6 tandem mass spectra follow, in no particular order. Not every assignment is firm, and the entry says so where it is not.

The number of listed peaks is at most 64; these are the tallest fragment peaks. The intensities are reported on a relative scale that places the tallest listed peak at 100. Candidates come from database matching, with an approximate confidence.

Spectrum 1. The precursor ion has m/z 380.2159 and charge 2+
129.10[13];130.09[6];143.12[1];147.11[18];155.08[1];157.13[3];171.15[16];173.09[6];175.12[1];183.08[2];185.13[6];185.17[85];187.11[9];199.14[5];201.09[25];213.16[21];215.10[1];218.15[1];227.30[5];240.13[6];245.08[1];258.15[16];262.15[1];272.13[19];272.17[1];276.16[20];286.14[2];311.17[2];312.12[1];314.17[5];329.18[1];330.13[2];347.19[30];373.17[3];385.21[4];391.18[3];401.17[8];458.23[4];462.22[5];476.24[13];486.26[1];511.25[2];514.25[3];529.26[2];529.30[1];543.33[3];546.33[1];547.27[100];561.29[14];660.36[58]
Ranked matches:
- VLAEAEK: high, 95%
Cleavages seen: 6 of 6
Explained peaks: 129.10 = y1-H2O | 130.09 = y1-NH3 | 147.11 = y1 | 157.13 = LA-CO internal | 173.09 = AE-CO internal | 183.08 = AE-H2O internal | 185.13 = LA internal | 185.17 = a2 | 201.09 = AE internal | 213.16 = b2 | 258.15 = y2-H2O | 272.13 = AEA internal | 276.16 = y2 | 312.12 = EAE-H2O internal | 314.17 = LAE internal | 329.18 = y3-H2O | 330.13 = EAE internal | 347.19 = y3 | 385.21 = LAEA internal | 401.17 = AEAE internal | 458.23 = y4-H2O | 476.24 = y4 | 529.26 = y5-H2O | 547.27 = y5 | 660.36 = y6

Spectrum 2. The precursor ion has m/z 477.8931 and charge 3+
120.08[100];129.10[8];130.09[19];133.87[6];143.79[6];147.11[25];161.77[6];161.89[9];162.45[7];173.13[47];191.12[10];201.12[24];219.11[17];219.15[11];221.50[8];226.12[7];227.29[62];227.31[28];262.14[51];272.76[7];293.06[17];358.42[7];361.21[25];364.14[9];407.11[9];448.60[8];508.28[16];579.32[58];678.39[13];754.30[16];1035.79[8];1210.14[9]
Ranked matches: unassigned

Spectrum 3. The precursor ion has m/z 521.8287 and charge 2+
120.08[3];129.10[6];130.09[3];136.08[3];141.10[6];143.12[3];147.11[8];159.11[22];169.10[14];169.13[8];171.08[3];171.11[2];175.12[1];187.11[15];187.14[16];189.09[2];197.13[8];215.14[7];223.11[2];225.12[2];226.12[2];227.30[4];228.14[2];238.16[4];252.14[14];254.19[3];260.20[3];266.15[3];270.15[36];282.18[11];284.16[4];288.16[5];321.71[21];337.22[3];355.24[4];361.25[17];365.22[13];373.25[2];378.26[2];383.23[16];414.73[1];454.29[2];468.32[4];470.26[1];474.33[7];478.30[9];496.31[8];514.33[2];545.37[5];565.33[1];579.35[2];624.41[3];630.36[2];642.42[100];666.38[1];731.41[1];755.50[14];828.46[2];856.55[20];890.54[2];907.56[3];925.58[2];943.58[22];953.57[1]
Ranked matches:
- SLSLPLLATK: high, 90%
Cleavages seen: 4 of 9
Species: Arabidopsis thaliana
Explained peaks: 129.10 = y1-H2O | 130.09 = y1-NH3 | 147.11 = y1 | 270.15 = b3-H2O | 288.16 = b3 | 321.71 = y6 2+ | 378.26 = y7 2+ | 383.23 = b4-H2O | 496.31 = PLLAT internal | 545.37 = y5 | 624.41 = y6-H2O | 642.42 = y6 | 755.50 = y7

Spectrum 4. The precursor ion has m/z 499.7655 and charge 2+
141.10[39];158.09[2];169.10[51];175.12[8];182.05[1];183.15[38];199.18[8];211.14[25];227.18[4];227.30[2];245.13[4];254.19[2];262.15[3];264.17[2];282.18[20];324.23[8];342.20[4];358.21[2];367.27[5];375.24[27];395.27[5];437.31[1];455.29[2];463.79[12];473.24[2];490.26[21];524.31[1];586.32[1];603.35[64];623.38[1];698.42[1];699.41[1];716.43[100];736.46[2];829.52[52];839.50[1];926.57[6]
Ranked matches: not identified

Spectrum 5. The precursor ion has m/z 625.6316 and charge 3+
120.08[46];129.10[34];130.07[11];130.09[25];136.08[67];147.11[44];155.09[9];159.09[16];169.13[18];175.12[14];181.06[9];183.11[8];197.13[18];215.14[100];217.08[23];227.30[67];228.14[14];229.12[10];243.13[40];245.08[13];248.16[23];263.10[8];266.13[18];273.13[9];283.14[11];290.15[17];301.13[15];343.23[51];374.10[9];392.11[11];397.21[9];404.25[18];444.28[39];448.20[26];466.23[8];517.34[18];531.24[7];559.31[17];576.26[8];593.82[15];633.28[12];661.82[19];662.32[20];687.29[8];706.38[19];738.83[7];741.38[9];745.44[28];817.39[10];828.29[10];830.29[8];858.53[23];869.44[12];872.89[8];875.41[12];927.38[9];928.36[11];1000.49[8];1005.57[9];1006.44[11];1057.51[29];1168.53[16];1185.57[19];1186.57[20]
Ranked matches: none found

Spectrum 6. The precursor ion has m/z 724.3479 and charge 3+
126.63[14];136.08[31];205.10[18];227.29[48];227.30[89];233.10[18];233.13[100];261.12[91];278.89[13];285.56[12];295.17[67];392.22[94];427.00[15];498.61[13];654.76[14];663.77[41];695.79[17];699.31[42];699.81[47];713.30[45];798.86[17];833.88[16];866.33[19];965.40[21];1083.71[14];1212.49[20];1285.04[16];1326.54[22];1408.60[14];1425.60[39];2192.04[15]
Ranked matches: not identified

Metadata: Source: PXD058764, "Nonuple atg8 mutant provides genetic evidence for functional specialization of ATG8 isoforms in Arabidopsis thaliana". Organism of origin: Arabidopsis thaliana. The sample: strain: Col-0; material: seedlings, 7-day-old; extract: streptavidin pull-down of biotinylated proteins, on-bead trypsin digest. The protein sample was treated with trypsin for digestion. Instrument and fragmentation method: Orbitrap Exploris 480, HCD.